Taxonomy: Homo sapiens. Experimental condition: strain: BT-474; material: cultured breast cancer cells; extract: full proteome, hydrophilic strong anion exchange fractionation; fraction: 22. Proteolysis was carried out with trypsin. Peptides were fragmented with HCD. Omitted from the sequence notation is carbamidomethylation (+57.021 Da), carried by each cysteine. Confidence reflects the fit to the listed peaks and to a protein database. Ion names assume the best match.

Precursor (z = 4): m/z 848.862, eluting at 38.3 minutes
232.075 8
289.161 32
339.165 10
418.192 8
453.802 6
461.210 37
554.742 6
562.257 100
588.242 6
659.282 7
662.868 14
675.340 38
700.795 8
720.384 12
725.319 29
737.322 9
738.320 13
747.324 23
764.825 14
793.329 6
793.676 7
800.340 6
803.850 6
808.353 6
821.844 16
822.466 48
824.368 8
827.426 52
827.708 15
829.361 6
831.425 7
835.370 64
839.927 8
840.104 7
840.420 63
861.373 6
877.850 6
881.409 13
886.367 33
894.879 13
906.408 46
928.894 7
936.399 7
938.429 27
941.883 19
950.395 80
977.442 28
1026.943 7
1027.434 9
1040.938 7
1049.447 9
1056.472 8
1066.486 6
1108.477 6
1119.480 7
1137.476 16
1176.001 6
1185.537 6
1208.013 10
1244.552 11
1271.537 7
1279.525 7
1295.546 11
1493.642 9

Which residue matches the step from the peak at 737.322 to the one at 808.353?
Observed difference: 71.031. Matching residue: alanine (A). Residue mass: 71.037.

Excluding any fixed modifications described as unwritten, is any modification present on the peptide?
Yes, modified as follows: carbamylation on the N-terminus.

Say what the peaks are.
289.161 y2+
461.210 y4+
562.257 y5+
675.340 y6+
835.370 y7+
418.192 y7++
906.408 y8+
977.442 y9+
1137.476 y10+
1295.546 y12+
1493.642 y14+
747.324 y14++
737.322 b7+
808.353 b8+
1108.477 b10+
554.742 b10++
1271.537 b11+
700.795 b12++
764.825 b13++
821.844 b14++
886.367 b15++
950.395 b16++
1049.447 b18++
1279.525 b23++
738.320 y14-H2O++
877.850 b15-NH3++
941.883 b16-NH3++
1040.938 b18-NH3++
232.075 internal CA
588.242 internal PTGTCA

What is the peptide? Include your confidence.
[Carbamyl]-AAEAHVDAHYYEQNEQPTGTCAACITGDNR
P(correct): 0.99

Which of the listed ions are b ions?
b7, b8, b10, b11, b12, b13, b14, b15, b16, b18 and b23.

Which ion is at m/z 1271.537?
The peak at m/z 1271.537 is the ion b11+, which here means the first 11 residues (AAEAHVDAHYY), charge 1+.

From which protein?
Adenosine kinase (ADK, P55263), residues 120 to 149.